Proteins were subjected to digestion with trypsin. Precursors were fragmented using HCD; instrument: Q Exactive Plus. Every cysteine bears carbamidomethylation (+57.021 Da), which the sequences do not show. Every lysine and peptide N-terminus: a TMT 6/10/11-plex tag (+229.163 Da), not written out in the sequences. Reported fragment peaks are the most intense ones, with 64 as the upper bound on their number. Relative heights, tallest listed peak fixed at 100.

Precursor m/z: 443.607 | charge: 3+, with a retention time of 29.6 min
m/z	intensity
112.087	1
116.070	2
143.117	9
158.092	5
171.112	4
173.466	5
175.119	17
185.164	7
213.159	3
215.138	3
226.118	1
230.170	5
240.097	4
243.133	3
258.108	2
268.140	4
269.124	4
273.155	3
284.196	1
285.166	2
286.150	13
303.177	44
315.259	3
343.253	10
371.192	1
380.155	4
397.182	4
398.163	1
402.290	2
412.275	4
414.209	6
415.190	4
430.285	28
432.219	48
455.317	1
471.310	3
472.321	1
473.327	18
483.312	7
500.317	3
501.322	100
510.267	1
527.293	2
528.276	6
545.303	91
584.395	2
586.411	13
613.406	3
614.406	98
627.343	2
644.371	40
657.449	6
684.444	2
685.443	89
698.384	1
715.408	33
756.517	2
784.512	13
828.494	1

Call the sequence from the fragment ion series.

For the precursor at m/z 443.607 in charge state 3+, the neutral mass is 1327.799 Da.

y-ion series, C-terminus onward, starting at 19.018 (water plus a proton):
y1 175.119: +156.101 = R
y2 303.177: +128.058 = Q
y3 432.219: +129.042 = E
y4 545.303: +113.084 = L/I
y5 644.371: +99.068 = V
y6 715.408: +71.037 = A
y7 828.494: +113.086 = L/I
From: last y ion; to: whole peptide (MH+); difference: 500.31 = unidentified residues

Reading from the N-terminal end, the b series starts at a proton (1.007):
b1 343.253: +342.246 = L/I with the terminal +229.16
b2 430.285: +87.032 = S
b3 501.322: +71.037 = A
b4 614.406: +113.084 = L/I
b5 685.443: +71.037 = A
b6 784.512: +99.069 = V

The peptide matched here is LSALAVLEQR; its mass is calculated as 1327.803 Da. Caveat: nothing in these steps tells L from I.

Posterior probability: 99%
Annotated peaks: 175.119 [y(1)], 303.177 [y(2)], 432.219 [y(3)], 545.303 [y(4)], 273.155 [y(4)²⁺], 644.371 [y(5)], 715.408 [y(6)], 828.494 [y(7)], 343.253 [b(1)], 430.285 [b(2)], 501.322 [b(3)], 614.406 [b(4)], 685.443 [b(5)], 784.512 [b(6)], 158.092 [y(1)-NH3], 285.166 [y(2)-H2O], 286.150 [y(2)-NH3], 414.209 [y(3)-H2O], 415.190 [y(3)-NH3], 527.293 [y(4)-H2O], 528.276 [y(4)-NH3], 627.343 [y(5)-NH3], 698.384 [y(6)-NH3], 412.275 [b(2)-H2O], 483.312 [b(3)-H2O], 315.259 [a(1)], 402.290 [a(2)], 473.327 [a(3)], 586.411 [a(4)], 657.449 [a(5)], 756.517 [a(6)], 143.117 [int. AV-CO], 171.112 [int. AV], 185.164 [int. VL-CO], 213.159 [int. VL], 215.138 [int. LE-CO], 240.097 [int. EQ-H2O], 243.133 [int. LE], 258.108 [int. EQ], 284.196 [int. LAV], 371.192 [int. LEQ], 112.087 [Imm-R-NH3], 230.170 [whole tag]